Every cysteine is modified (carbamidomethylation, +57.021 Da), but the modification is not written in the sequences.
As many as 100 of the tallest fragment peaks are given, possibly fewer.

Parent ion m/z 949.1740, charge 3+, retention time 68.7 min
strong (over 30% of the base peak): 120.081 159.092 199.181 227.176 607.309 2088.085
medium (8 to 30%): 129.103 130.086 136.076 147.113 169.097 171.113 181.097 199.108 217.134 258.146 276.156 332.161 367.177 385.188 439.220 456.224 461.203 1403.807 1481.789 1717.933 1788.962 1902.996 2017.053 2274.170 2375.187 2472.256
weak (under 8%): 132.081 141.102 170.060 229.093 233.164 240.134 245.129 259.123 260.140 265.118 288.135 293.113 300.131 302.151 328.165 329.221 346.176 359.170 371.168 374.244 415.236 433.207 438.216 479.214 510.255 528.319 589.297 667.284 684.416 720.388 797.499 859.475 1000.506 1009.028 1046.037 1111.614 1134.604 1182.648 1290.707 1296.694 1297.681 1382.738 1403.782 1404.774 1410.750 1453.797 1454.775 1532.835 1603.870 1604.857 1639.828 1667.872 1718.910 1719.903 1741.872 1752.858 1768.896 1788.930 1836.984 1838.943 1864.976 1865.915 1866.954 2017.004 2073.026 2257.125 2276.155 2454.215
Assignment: ILFPTWANNANAEIRPGFLIPAYEK
Match probability: 99%
Alternative assignments: n/a
Chemical formula: C135H201N33O35 | Calculated mass: 2844.4963 Da | Precursor error: +1.4 ppm | Matched intensity: 83% | Bonds covered: 20 of 24 | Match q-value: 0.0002 | Protein: Flagellar filament outer layer protein (flaA, S6A3W7) | Precursor neutral mass: 2844.500 Da | Residues the ladder does not order: P16-L19
Peak annotations:
120.081 → immonium F
129.103 → y1-H2O+
130.086 → y1-NH3+
136.076 → immonium Y
141.102 → PA-CO internal
147.113 → y1+
159.092 → immonium W
169.097 → PA internal
171.113 → PT-CO internal
181.097 → PT-H2O internal
199.108 → PT internal
199.181 → a2+
217.134 → FP-CO internal
227.176 → b2+
229.093 → NN internal
245.129 → FP internal
258.146 → y2-H2O+
260.140 → TW-CO internal
265.118 → YE-CO internal
276.156 → y2+
288.135 → TW internal
293.113 → YE internal
300.131 → ANN internal
302.151 → PGF internal
328.165 → FPT-H2O internal
332.161 → PAY internal
346.176 → FPT internal
359.170 → TWA internal
367.177 → PTW-H2O internal
371.168 → ANNA internal
374.244 → b3+
385.188 → PTW internal
415.236 → PGFL internal
439.220 → y3+
456.224 → PTWA internal
461.203 → PAYE internal
510.255 → y4+
528.319 → PGFLI internal
589.297 → y5-H2O+
607.309 → y5+
720.388 → y6+
859.475 → y15++
1000.506 → y18-NH3++
1009.028 → y18++
1134.604 → y10+
1290.707 → y11+
1403.807 → y12+
1532.835 → y13+
1603.870 → y14+
1717.933 → y15+
1788.962 → y16+
1902.996 → y17+
2017.053 → y18+
2088.085 → y19+
2257.125 → y20-NH3+
2274.170 → y20+
2375.187 → y21+
2454.215 → y22-H2O+
2472.256 → y22+

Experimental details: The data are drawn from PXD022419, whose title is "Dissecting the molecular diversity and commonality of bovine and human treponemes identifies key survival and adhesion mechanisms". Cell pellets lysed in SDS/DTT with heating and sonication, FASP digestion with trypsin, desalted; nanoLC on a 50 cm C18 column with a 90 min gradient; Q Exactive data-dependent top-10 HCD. Conditions of this sample: organism: Treponema pedis; material: cell pellet. The proteins were cleaved with trypsin. Data were collected on Q Exactive.